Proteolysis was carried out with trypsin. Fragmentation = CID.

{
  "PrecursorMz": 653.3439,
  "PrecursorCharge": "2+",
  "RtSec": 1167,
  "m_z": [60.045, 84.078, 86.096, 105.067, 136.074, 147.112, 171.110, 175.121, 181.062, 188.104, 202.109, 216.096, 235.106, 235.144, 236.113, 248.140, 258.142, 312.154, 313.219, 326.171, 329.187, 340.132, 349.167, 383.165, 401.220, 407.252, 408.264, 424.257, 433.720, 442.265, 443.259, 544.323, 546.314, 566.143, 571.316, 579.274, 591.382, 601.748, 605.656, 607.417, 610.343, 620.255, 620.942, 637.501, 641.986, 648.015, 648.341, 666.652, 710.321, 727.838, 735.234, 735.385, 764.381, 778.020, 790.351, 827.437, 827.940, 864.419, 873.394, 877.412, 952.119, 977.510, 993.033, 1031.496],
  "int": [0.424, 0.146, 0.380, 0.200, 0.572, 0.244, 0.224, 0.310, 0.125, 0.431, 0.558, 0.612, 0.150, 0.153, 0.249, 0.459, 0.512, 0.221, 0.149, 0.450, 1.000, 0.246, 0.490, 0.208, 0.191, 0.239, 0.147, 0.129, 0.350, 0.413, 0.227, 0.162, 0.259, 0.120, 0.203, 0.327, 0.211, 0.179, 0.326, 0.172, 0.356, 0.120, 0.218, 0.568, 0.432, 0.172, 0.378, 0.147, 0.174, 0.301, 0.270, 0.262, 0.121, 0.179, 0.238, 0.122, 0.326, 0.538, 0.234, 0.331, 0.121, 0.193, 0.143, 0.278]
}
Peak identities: 60.05 a1, 86.10 Imm-L/I, 175.12 y1, 188.10 a2, 216.10 b2, 312.15 b3-NH3, 329.19 b3, 424.26 b4-H2O, 442.27 b4, 571.32 b5, 648.34 y5, 735.39 y6, 864.42 y7, 873.39 b8-NH3, 977.51 y8
Suggested sequence: SQLLESTMQIR
P(correct): 99%
PTMs: none; Precursor error: -2.0 ppm; Share of listed intensity explained: 31%; Bonds covered: 6 of 10; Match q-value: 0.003; Termini: one end was not made by the enzyme